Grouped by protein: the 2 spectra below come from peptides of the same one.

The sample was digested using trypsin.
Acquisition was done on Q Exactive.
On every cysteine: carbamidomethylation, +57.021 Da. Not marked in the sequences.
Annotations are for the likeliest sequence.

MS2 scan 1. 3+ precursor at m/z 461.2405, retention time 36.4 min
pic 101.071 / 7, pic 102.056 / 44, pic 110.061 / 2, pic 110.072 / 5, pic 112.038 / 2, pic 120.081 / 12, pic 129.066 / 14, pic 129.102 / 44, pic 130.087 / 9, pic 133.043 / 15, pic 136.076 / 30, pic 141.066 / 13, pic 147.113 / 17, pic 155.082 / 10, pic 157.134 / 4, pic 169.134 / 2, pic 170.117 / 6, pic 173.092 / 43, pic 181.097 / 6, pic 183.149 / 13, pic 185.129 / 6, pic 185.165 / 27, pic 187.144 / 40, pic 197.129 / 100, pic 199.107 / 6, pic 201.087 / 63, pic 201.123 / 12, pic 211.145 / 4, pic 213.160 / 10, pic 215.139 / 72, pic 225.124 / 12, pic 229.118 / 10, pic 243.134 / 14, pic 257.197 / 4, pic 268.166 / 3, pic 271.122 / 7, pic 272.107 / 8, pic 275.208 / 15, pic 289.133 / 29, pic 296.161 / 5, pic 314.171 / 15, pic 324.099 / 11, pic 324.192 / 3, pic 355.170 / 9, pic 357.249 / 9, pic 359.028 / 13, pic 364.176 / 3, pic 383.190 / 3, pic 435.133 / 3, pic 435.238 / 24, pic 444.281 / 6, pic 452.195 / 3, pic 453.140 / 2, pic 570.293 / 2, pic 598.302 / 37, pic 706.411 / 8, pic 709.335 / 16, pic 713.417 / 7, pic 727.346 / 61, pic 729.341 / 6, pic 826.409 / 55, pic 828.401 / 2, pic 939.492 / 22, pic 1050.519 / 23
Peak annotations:
| m/z | ion |
|---|---|
| 102.056 | a1+ |
| 129.102 | y1-H2O+ |
| 130.087 | y1-NH3+ |
| 133.043 | C(cam) immonium |
| 136.076 | Y immonium |
| 147.113 | y1+ |
| 157.134 | int LA-CO |
| 173.092 | int AE-CO |
| 185.129 | int LA |
| 185.165 | int LV-CO |
| 201.087 | int AE |
| 201.123 | int VE-CO |
| 213.160 | int LV |
| 215.139 | a2+ |
| 225.124 | b2-H2O+ |
| 229.118 | int VE |
| 243.134 | b2+ |
| 257.197 | y2-H2O+ |
| 275.208 | y2+ |
| 289.133 | int CK |
| 296.161 | b3-H2O+ |
| 314.171 | b3+ |
| 324.099 | int YC |
| 355.170 | y5-H2O++ |
| 364.176 | y5++ |
| 435.238 | y3+ |
| 452.195 | int YCK |
| 570.293 | y9++ |
| 598.302 | y4+ |
| 709.335 | y5-H2O+ |
| 727.346 | y5+ |
| 826.409 | y6+ |
| 939.492 | y7+ |
Candidate peptides: {"ELAELVEYCKK": 0.99}

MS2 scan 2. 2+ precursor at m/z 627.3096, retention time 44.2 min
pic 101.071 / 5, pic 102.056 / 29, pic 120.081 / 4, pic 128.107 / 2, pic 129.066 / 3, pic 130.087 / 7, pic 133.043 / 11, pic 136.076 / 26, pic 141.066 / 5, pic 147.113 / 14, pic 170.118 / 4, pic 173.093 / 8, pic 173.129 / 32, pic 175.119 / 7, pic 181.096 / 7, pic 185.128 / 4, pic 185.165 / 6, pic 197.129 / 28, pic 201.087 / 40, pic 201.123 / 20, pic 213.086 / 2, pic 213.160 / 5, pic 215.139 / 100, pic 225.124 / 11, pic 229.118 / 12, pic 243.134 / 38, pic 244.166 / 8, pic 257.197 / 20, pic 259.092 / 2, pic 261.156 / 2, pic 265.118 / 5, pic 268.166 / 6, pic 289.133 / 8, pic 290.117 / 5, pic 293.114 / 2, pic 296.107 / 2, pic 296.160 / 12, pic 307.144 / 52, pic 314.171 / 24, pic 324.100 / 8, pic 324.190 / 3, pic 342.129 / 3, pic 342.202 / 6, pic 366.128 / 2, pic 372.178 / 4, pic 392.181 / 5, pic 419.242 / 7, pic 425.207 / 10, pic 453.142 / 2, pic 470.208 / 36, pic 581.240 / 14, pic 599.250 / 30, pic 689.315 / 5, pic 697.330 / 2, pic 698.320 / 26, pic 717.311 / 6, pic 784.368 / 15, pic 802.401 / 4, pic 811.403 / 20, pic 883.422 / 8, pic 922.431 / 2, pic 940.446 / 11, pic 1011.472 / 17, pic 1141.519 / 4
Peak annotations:
| m/z | ion |
|---|---|
| 102.056 | a1+ |
| 130.087 | y1-NH3+ |
| 133.043 | C(cam) immonium |
| 136.076 | Y immonium |
| 147.113 | y1+ |
| 173.093 | int AE-CO |
| 185.128 | int LA |
| 185.165 | int LV-CO |
| 201.087 | int AE |
| 201.123 | int VE-CO |
| 213.160 | int LV |
| 215.139 | a2+ |
| 225.124 | b2-H2O+ |
| 229.118 | int VE |
| 243.134 | b2+ |
| 265.118 | int EY-CO |
| 289.133 | y2-H2O+ |
| 290.117 | y2-NH3+ |
| 293.114 | int EY |
| 296.107 | int YC-CO |
| 296.160 | b3-H2O+ |
| 307.144 | y2+ |
| 314.171 | b3+ |
| 324.100 | int YC |
| 324.190 | int ELV-H2O |
| 342.202 | int ELV |
| 392.181 | int VEY |
| 425.207 | b4-H2O+ |
| 453.142 | int EYC |
| 470.208 | y3+ |
| 581.240 | y4-H2O+ |
| 599.250 | y4+ |
| 698.320 | y5+ |
| 811.403 | y6+ |
| 922.431 | y7-H2O+ |
| 940.446 | y7+ |
Candidate peptides: {"ELAELVEYCK": 0.99}
Further peaks fit a co-eluting peptide: IEEVSYDIMR, 2+, precursor 627.81. Ions: y1+ 175.119, b3+ 372.178, y3+ 419.242, y5+ 697.330, y6+ 784.368, y9+ 1141.519

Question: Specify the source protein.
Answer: ABC transporter substrate-binding protein (TPE_1665, S5ZNJ6, Treponema pedis).

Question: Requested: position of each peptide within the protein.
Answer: ELAELVEYCK (250-259), ELAELVEYCKK (250-260).

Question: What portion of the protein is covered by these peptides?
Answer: covered=11; length=319 residues; coverage=3%